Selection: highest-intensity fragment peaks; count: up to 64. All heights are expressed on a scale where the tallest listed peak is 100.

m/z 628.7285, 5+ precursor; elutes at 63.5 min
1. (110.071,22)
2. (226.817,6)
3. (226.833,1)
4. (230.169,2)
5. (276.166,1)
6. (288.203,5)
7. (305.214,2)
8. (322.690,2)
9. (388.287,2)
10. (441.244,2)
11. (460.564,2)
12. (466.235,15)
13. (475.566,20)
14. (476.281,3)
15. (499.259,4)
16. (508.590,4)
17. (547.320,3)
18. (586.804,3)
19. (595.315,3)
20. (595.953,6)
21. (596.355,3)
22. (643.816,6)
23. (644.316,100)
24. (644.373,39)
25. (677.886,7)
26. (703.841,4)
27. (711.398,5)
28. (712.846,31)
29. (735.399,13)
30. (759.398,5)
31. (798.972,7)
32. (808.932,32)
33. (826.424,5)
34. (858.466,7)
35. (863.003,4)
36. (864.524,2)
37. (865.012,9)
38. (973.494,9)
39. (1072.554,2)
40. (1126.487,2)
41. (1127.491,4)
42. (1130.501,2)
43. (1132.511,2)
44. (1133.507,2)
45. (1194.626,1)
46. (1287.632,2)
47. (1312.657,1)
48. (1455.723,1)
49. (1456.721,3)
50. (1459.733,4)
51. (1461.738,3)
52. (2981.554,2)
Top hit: (+304.21)-YRQEFSGDHVFDYK(+304.21)DPASLTR, probability 99%
PTMs: a TMTpro tag on the N-terminus and a TMTpro tag on K14
Backbone bonds with an ion: 13 of 20
Protein: Small ribosomal subunit protein bS18 (rpsR, Q6MPB8)
Residues: 9-29
Protein's organism: Bdellovibrio bacteriovorus
Precursor neutral mass: 3138.606 Da
Residues whose order the peaks leave open: Y1-E4, F5-G7, S18-L19, T20-R21
Annotation:
- b8 2+, 644.316
- y6, 644.373
- y11 2+, 808.932
- b9 2+, 712.846
- Imm-H, 110.071
- b9 3+, 475.566
- y10 2+, 735.399
- y12 2+, 858.466
- y9 2+, 677.886
- b12 3+, 595.953
- y7, 759.398
- DYK(+304.21) internal, 711.398
- DYK(+304.21)D internal, 826.424
- b9-H2O 2+, 703.841
- b10 3+, 508.590
- y4, 476.281
- y8 2+, 596.355
- b7 2+, 586.804
- y5, 547.320
- b4 2+, 441.244
- intact tag, 305.214
- b8, 1287.632
- y6 2+, 322.690
- y2, 276.166

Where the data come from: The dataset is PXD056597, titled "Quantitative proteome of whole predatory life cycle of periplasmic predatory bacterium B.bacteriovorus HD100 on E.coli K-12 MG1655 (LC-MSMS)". The sample material stems from Bdellovibrio bacteriovorus HD100. Sample details: strain: HD100 and K-12 MG1655; material: cell pellet; genotype: wild type; medium: Ca/HEPES buffer. Digestion enzyme: trypsin. The mass spectrometer was Orbitrap Fusion Lumos.